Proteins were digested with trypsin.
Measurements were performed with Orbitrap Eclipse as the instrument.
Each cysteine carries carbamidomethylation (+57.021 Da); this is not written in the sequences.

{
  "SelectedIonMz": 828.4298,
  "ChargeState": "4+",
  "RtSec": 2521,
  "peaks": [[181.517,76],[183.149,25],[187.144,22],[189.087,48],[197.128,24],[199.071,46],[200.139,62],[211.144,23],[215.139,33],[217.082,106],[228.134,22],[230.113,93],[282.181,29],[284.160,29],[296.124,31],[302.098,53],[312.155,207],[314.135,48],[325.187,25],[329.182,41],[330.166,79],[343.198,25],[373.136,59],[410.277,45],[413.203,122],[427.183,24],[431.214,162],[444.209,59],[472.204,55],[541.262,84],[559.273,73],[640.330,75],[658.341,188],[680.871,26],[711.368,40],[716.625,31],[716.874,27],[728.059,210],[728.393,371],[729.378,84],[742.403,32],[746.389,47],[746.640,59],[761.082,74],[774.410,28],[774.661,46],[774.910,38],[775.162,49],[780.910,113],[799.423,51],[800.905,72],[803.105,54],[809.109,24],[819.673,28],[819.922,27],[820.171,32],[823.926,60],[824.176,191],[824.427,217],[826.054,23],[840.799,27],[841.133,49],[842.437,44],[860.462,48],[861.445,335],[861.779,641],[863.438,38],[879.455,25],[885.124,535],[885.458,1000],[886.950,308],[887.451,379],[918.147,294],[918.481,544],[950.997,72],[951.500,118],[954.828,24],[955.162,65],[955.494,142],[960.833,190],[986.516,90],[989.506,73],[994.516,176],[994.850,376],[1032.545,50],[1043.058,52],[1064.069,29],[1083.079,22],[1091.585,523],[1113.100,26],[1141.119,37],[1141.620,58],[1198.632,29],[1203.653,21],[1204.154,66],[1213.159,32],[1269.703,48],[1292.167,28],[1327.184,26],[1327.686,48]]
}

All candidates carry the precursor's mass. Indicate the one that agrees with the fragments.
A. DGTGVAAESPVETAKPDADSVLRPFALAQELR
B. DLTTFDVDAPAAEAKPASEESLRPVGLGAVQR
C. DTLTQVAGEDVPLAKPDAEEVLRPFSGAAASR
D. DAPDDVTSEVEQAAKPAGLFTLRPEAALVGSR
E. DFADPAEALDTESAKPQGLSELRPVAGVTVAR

Candidate C, DTLTQVAGEDVPLAKPDAEEVLRPFSGAAASR. Tally of matched b and y ions: 1 for A, 6 for B, 26 for C, 2 for D and 1 for E.

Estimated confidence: confident, 99%
Annotated peaks: 183.149 internal-PL-CO, 187.144 internal-TL-CO, 189.087 a2, 197.128 internal-VP, 199.071 b2-H2O, 200.139 internal-AK, 211.144 internal-PL, 215.139 internal-TL, 217.082 b2, 228.134 internal-QV, 230.113 internal-TQ, 282.181 internal-PLA, 302.098 internal-GED, 312.155 b3-H2O, 325.187 internal-LTQ-H2O, 329.182 internal-TQV, 330.166 b3, 343.198 internal-LTQ, 373.136 internal-AGED, 410.277 internal-PLAK, 413.203 b4-H2O, 431.214 b4, 541.262 b5-H2O, 559.273 b5, 640.330 b6-H2O, 658.341 b6, 680.871 y13++, 711.368 b7-H2O, 728.059 y21+++, 728.393 y21+++ 13C, 729.378 b7, 761.082 y22+++, 774.410 y30++++, 774.661 y30++++ 13C, 774.910 y30++++ 13C2, 775.162 y30++++ 13C3, 780.910 y15++, 799.423 y23+++, 823.926 precursor-H2O++++, 824.176 precursor-NH3++++, 824.427 precursor-NH3++++ 13C, 842.437 y24+++, 861.445 y25+++, 861.779 y25+++ 13C, 863.438 y9, 885.124 y26+++, 885.458 y26+++ 13C, 886.950 y17++, 887.451 y17++ 13C, 918.147 y27+++, 918.481 y27+++ 13C, 950.997 y18++, 951.500 y18++ 13C, 960.833 y28+++, 986.516 y19++, 994.516 y29+++, 994.850 y29+++ 13C, 1043.058 y20++, 1083.079 y21-NH3++, 1091.585 y21++, 1141.119 y22++, 1141.620 y22++ 13C, 1198.632 y23++, 1327.184 y26++, 1327.686 y26++ 13C